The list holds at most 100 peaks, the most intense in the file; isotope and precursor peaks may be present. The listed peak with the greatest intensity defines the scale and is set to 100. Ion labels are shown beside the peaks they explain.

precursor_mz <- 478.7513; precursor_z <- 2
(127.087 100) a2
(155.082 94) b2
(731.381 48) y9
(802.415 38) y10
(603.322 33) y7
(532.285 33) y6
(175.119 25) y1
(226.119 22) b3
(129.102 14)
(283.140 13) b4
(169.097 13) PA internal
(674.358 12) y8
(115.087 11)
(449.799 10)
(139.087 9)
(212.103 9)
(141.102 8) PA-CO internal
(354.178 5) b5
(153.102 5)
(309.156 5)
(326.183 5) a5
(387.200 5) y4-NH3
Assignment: GPAGAAGATGAR
How sure: 99%
Mods: none | Formula: C38H65N15O14 | Error: +4.7 ppm | Explained intensity: 88% | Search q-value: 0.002 | Protein match: Collagen type I alpha 2 chain (COL1A2, F6RTI8) | Protein positions: 329-340 | Neutral mass: 955.488 Da

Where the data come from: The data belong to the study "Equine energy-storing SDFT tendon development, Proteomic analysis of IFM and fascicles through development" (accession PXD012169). Origin (species): Equus caballus. Recorded for this sample: material: superficial digital flexor tendon fascicles. Proteins were subjected to digestion with trypsin. The spectra were recorded on Q Exactive.